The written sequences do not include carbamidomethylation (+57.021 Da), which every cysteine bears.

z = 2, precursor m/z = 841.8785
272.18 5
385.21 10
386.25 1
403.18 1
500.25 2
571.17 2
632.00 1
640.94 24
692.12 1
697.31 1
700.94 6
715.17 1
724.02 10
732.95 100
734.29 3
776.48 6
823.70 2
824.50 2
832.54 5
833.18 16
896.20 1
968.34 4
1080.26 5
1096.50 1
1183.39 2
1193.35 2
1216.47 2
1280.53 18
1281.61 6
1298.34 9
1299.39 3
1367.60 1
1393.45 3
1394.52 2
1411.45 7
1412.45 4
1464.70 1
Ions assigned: {"272.18": "y2", "385.21": "y3", "500.25": "y4", "571.17": "y5", "734.29": "y6", "968.34": "y8", "1280.53": "y11", "640.94": "y11^2+", "732.95": "y13^2+", "776.48": "y14^2+", "715.17": "b7", "1298.34": "b12", "1411.45": "b13", "724.02": "y13-18^2+", "697.31": "b7-18", "1393.45": "b13-18", "386.25": "y3 iso1", "1281.61": "y11 iso1", "1299.39": "b12 iso1", "1412.45": "b13 iso1"}
Match: MSPSPSQSM(ox)YADIPR [99%]
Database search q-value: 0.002
Order not fixed by the main ion series: P3-S4, P5-Q7, S8-M9, P14-R15

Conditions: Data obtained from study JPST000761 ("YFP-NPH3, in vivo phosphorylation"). In terms of species, the sample is from Arabidopsis thaliana. Conditions of this sample: genotype: transgenic YFP-NPH3; extract: GFP-Trap immunoprecipitate. For digestion, trypsin was used. Tandem mass spectra were obtained on LTQ Orbitrap. Fragment masses are of low resolution, good to about 0.5 m/z.